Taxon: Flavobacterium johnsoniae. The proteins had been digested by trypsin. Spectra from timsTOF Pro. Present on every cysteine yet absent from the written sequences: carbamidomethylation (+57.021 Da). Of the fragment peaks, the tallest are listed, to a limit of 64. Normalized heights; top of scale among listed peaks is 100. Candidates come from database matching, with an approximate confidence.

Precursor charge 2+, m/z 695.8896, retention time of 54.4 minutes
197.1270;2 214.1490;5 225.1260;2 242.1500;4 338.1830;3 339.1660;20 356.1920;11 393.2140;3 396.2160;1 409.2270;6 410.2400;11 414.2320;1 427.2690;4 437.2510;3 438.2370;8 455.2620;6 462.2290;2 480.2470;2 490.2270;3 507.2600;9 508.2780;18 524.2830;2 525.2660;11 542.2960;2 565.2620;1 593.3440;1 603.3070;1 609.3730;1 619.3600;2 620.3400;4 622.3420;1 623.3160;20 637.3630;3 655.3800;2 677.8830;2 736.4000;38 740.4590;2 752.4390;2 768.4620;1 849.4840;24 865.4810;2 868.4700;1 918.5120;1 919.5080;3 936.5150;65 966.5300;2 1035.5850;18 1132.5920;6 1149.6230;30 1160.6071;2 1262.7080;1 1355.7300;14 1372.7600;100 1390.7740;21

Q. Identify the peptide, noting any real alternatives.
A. QLNVSILDVFSR [0.99]

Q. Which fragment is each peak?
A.
623.3160 → y5+
736.4000 → y6+
849.4840 → y7+
936.5150 → y8+
1035.5850 → y9+
1149.6230 → y10+
1262.7080 → y11+
242.1500 → b2+
356.1920 → b3+
455.2620 → b4+
542.2960 → b5+
655.3800 → b6+
768.4620 → b7+
918.5120 → y8-H2O+
1132.5920 → y10-NH3+
225.1260 → b2-NH3+
338.1830 → b3-H2O+
339.1660 → b3-NH3+
437.2510 → b4-H2O+
438.2370 → b4-NH3+
524.2830 → b5-H2O+
525.2660 → b5-NH3+
637.3630 → b6-H2O+
865.4810 → b8-H2O+
427.2690 → a4+
1390.7740 → precursor+
414.2320 → int LNVS

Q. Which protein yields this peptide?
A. ATP-dependent Clp protease proteolytic subunit (clpP, A0A1M6RHV8), residues 43 to 54.